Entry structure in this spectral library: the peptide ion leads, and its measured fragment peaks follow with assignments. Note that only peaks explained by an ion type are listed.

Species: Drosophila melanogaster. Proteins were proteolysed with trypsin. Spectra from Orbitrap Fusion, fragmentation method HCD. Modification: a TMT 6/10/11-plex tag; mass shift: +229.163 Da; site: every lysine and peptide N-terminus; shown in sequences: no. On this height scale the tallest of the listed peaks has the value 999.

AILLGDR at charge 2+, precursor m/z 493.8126
157.108 ... 21 <y1-H2O>
158.092 ... 203 <y1-NH3>
173.055 ... 25 <internal GD>
175.119 ... 999 <y1>
199.180 ... 45 <internal IL-CO>
227.175 ... 57 <internal IL>
230.170 ... 417 <tag ion>
273.119 ... 105 <y2-NH3>
273.212 ... 155 <a1>
286.139 ... 29 <internal LGD>
290.145 ... 29 <y2>
301.206 ... 417 <b1>
330.140 ... 180 <y3-NH3>
347.166 ... 72 <y3>
386.295 ... 120 <a2>
399.223 ... 19 <internal LLGD>
414.290 ... 588 <b2>
443.224 ... 108 <y4-NH3>
460.250 ... 99 <y4>
484.807 ... 58 <precursor-H2O(2+)>
499.379 ... 70 <a3>
527.374 ... 809 <b3>
556.308 ... 44 <y5-NH3>
573.334 ... 154 <y5>
612.463 ... 38 <a4>
640.458 ... 250 <b4>
686.418 ... 193 <y6>
697.480 ... 137 <b5>
812.507 ... 353 <b6>
ID confidence: confident, 99%